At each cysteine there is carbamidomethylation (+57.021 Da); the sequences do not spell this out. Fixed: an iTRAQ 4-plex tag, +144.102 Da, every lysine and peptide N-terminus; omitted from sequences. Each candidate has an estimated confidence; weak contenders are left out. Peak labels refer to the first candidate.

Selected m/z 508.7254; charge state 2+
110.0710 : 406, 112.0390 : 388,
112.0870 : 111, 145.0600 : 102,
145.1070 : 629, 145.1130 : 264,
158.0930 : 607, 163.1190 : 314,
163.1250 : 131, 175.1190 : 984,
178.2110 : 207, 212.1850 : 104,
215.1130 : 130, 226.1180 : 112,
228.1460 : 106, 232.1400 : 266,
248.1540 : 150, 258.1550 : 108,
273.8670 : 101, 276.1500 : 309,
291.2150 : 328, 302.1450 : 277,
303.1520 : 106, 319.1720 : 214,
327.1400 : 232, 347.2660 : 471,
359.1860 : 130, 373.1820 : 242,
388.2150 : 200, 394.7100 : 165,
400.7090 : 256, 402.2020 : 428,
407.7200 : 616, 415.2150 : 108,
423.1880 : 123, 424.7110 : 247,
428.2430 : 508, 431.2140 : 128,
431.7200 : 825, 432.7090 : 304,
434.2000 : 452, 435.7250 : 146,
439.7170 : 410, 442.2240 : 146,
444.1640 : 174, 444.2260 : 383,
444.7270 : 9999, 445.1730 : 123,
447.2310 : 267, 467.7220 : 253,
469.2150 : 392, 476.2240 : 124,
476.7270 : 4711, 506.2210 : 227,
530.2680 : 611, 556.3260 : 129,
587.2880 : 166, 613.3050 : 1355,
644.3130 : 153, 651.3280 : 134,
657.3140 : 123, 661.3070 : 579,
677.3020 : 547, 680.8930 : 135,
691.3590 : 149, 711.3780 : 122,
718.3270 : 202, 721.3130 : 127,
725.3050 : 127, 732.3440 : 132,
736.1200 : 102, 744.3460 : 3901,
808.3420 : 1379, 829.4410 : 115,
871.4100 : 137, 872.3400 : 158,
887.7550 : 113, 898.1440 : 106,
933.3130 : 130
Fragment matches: 112.0870 (immonium R-17), 158.0930 (y1-17), 175.1190 (y1), 215.1130 (y2-17), 232.1400 (y2), 248.1540 (a1), 276.1500 (b1), 302.1450 (y3-17), 319.1720 (y3), 359.1860 (b2-64), 423.1880 (b2), 447.2310 (y4), 476.7270 (precursor-64^2), 506.2210 (b3-64), 530.2680 (y5-64), 677.3020 (y6-64), 721.3130 (b5-64)
Proposed peptide: MM(+15.99)M(+15.99)QSGR, probability 0.45; alternatively M(+15.99)MM(+15.99)QSGR, probability 0.40
The doubt is over which residue is modified.
Measured neutral mass: 1015.436 Da

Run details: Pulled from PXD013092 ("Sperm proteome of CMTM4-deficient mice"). Biological source: Mus musculus. Sample conditions: material: sperm; itraq mix: Cmtm4 knockout and wild type. Cleavage enzyme: trypsin. MS used: Q Exactive.